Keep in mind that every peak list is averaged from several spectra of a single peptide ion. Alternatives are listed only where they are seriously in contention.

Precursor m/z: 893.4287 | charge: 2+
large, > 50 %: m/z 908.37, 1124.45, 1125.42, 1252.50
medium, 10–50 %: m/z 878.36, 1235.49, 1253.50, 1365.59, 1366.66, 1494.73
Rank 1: KYEIQTDTTSQGSAEK
Estimated confidence: high
Other contenders: none found
Chemical formula: C74H120N20O31 | Calculated monoisotopic mass: 1784.8428 Da | Matched intensity: 100% | Backbone bonds with an ion: 5 of 15 | Species: Zea mays | Order taken from the database: K1-Y2, T6-D7, T8-K16
Peak assignments: 908.37 = y9; 1124.45 = y11; 1252.50 = y12; 1365.59 = y13; 1494.73 = y14; 878.36 = b7; 1235.49 = y12-NH3; 1125.42 = y11 isotope; 1253.50 = y12 isotope; 1366.66 = y13 isotope

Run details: The sample was obtained from Zea mays. Tandem mass spectra were obtained by HCD. Fragment m/z values are accurate only to about 0.5.